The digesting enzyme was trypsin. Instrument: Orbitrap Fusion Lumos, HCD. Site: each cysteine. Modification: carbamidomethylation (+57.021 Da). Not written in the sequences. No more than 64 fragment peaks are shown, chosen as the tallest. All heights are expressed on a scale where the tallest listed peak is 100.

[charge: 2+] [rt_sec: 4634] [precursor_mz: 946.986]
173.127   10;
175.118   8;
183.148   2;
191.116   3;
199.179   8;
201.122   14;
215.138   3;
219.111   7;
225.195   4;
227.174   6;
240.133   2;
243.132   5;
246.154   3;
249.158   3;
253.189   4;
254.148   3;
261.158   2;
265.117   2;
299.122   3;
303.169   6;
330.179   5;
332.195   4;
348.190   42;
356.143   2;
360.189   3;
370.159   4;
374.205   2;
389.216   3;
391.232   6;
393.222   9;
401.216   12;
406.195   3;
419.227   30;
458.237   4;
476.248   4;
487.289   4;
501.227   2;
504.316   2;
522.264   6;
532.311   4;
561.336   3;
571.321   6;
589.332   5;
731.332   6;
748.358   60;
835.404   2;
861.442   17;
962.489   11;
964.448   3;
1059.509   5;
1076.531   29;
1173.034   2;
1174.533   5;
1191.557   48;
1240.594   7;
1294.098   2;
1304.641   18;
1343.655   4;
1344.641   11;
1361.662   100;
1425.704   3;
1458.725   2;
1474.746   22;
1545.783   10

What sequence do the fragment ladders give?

The precursor's neutral mass is 1891.957 Da, given m/z 946.986 and charge 2+.

Start at 19.018 (water plus a proton) and follow the y series from the C-terminus:
y1 175.118: +156.100 = R
y2 246.154: +71.036 = A
y3 393.222: +147.068 = F
y4 522.264: +129.042 = E
y6 748.358: +226.094 = perhaps E + P (order unknown)
y7 861.442: +113.084 = L/I
y8 962.489: +101.047 = T
y9 1076.531: +114.042 = N
y10 1191.557: +115.026 = D
y11 1304.641: +113.084 = L/I
y12 1361.662: +57.021 = G
y13 1474.746: +113.084 = L/I
y14 1545.783: +71.037 = A
From the last y ion to the whole peptide (MH+): 347.18 = a gap that this step does not resolve

The b series goes from the N-terminus, and its starting value is a proton (1.007):
b2 201.122: +200.115 = perhaps L/I + S, or T + V (order unknown)
b3 348.190: +147.068 = F
b4 419.227: +71.037 = A
b5 532.311: +113.084 = L/I
b6 589.332: +57.021 = G

Putting the steps together: (200.115 Da)FALGLDNTL(226.094 Da)EFAR. This is not a full sequence. L stands for leucine or isoleucine, which have the same mass.

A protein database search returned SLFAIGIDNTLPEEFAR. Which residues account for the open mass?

200.115 Da is SL, whose residues add up to 200.116.
226.094 Da is PE, whose residues add up to 226.095.
Its calculated mass is 1891.968 Da, and the precursor gives 1891.957.

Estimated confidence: 0.99
Peak assignments: y12 1361.662, y6 748.358, y10 1191.557, b3 348.190, b4 419.227, y9 1076.531, y13 1474.746, y11 1304.641, y7 861.442, b2 201.122, b4-H2O 401.216, y8 962.489, y12-NH3 1344.641, y14 1545.783, a2 173.127, y3 393.222, y1 175.118, int(FA) 219.111, y6-NH3 731.332, y4 522.264, b6-H2O 571.321, a4 391.232, y10-NH3 1174.533, b3-H2O 330.179, b6 589.332, y9-NH3 1059.509, int(LFA) 332.195, y12-H2O 1343.655, b5 532.311, int(FA-CO) 191.116, int(TL) 215.138, a6 561.336, y2 246.154, int(FAIG) 389.216, int(PEE) 356.143, int(LF) 261.158, a5 504.316